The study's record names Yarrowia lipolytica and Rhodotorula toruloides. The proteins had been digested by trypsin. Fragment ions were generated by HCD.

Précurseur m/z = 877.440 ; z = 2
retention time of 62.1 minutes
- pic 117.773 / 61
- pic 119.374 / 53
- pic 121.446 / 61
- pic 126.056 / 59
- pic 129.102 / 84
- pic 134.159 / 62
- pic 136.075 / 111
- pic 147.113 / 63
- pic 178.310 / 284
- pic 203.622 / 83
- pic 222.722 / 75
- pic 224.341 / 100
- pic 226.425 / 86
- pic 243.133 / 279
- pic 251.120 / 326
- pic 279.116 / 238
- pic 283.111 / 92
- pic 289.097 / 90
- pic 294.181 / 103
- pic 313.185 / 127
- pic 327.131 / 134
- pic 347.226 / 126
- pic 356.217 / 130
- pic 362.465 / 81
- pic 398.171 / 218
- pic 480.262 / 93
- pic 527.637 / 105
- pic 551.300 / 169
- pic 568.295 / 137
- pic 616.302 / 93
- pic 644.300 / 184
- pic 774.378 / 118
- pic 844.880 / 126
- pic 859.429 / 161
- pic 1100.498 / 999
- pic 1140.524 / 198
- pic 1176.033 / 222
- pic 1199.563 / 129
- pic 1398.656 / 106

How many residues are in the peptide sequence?
15 residues long.

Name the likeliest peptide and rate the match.
LEIAQVPNDHVEDFK
Estimated confidence: 99%
Other possibilities: none in contention

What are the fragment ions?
[(129.102, "y1-H2O"), (147.113, "y1"), (243.133, "b2"), (294.181, "y2"), (313.185, "int. IAQ"), (327.131, "int. PND"), (356.217, "b3"), (774.378, "y6"), (1100.498, "y9"), (1199.563, "y10"), (1398.656, "y12")]

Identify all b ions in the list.
b2 and b3.

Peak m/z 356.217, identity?
That peak, m/z 356.217, is b3: the first 3 residues (LEI), charge 1+.

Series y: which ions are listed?
y1, y2, y6, y9, y10 and y12.

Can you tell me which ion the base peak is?
The peak at m/z 1100.498 comes from y9, that is, the last 9 residues (PNDHVEDFK), charge 1+.